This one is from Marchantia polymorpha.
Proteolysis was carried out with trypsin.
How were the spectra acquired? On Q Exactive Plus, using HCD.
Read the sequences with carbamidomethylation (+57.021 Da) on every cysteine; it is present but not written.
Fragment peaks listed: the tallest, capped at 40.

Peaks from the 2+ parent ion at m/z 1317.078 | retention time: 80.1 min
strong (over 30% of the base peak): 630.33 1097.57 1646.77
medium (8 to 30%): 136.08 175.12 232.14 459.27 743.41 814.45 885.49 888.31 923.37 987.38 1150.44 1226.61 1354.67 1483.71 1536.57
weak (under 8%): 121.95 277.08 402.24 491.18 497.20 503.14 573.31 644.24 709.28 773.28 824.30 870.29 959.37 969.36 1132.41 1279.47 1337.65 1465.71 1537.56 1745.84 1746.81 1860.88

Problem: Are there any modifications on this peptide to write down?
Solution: Yes, it has oxidation on M5.

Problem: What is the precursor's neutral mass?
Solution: It comes to 2632.141 Da, via (m/z − 1.00728) × 2.

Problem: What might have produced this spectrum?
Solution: FGYEM[+15.9949]EDVYEQEPDAALGNGGLGR
P(correct): 99%
Other possibilities: none found

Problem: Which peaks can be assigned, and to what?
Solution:
136.08	Y immonium
175.12	y1
232.14	y2
277.08	int EM[+15.9949]
402.24	y4
459.27	y5
491.18	int M[+15.9949]EDV
497.20	b4
573.31	y6
630.33	y7
644.24	b5
709.28	b6-CH4SO
743.41	y8
773.28	b6
814.45	y9
824.30	b7-CH4SO
870.29	b7-H2O
885.49	y10
888.31	b7
923.37	b8-CH4SO
959.37	a8
969.36	b8-H2O
987.38	b8
1097.57	y12
1150.44	b9
1226.61	y13
1279.47	b10
1337.65	y14-NH3
1354.67	y14
1465.71	y15-H2O
1483.71	y15
1536.57	b12
1646.77	y16
1745.84	y17
1860.88	y18

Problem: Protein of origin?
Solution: Alpha-1,4 glucan phosphorylase (AXG93_4145s1050, A0A176WM91), residues 179 to 202.

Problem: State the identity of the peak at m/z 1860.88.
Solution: For m/z 1860.88, the assignment is y18: the last 18 residues (DVYEQEPDAALGNGGLGR), charge 1+.

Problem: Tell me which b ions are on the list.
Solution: b4, b5, b6, b7, b8, b9, b10 and b12.